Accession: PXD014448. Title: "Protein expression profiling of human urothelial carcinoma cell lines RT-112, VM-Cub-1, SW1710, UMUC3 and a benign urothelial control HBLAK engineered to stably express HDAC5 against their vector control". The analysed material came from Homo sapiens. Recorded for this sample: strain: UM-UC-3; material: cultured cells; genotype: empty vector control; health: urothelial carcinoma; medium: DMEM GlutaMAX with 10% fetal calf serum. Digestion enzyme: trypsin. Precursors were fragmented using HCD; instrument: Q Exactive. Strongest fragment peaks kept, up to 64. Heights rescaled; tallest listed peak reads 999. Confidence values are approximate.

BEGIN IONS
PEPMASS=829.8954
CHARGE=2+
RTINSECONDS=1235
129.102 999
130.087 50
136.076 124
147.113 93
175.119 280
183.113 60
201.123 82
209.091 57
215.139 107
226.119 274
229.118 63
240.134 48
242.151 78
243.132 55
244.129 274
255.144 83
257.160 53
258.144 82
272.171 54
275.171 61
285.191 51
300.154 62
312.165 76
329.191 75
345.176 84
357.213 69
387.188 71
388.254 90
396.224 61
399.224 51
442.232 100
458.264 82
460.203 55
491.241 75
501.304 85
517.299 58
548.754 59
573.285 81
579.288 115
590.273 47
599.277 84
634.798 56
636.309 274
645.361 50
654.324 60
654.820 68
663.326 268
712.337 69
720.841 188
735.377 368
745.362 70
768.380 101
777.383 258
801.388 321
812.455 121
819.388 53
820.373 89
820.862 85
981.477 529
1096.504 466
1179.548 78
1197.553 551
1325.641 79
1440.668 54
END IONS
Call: no confident match